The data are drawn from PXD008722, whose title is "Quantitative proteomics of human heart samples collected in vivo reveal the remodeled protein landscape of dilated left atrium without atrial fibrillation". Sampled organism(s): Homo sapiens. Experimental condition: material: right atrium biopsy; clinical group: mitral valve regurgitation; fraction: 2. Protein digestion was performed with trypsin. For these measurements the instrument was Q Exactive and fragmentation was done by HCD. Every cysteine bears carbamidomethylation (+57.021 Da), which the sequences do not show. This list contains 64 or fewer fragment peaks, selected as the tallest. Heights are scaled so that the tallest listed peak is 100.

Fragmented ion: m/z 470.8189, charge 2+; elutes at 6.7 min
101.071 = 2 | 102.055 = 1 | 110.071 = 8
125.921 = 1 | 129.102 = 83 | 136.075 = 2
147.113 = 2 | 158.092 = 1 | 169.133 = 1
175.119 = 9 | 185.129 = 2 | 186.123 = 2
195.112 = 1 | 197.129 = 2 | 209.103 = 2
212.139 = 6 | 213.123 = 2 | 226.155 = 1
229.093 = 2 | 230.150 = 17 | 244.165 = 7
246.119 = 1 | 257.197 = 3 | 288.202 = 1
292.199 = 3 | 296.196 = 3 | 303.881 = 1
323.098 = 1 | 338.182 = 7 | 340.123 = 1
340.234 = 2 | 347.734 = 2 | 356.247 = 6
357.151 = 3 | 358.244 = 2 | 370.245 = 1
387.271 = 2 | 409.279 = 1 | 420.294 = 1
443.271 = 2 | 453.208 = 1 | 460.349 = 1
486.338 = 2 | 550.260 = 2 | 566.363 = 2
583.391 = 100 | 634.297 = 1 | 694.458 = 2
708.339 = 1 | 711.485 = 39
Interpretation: TKKPVVIR
Match confidence: 99%
PTMs: none
Calculated monoisotopic mass: 939.6229 Da
Mass error: +0.3 ppm
Cleavages seen: 7 of 7
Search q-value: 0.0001
Protein: Isoleucine--tRNA ligase, mitochondrial (IARS2, Q9NSE4)
Organism: Homo sapiens
Neutral mass: 939.623 Da
Stretches of unproven order: none
Peaks accounted for:
583.39	y5
711.49	y6
230.15	b2
175.12	y1
356.25	y6(2+)
212.14	b2-H2O
296.20	int. PVV
292.20	y5(2+)
257.20	int. KK
566.36	y5-NH3
197.13	int. PV
358.24	b3
347.73	y6-NH3(2+)
213.12	b2-NH3
387.27	y3
694.46	y6-NH3
486.34	y4
340.23	b3-H2O
370.25	y3-NH3
420.29	y7(2+)
409.28	int. PVVI
169.13	int. PV-CO
288.20	y2
226.16	int. KP
158.09	y1-NH3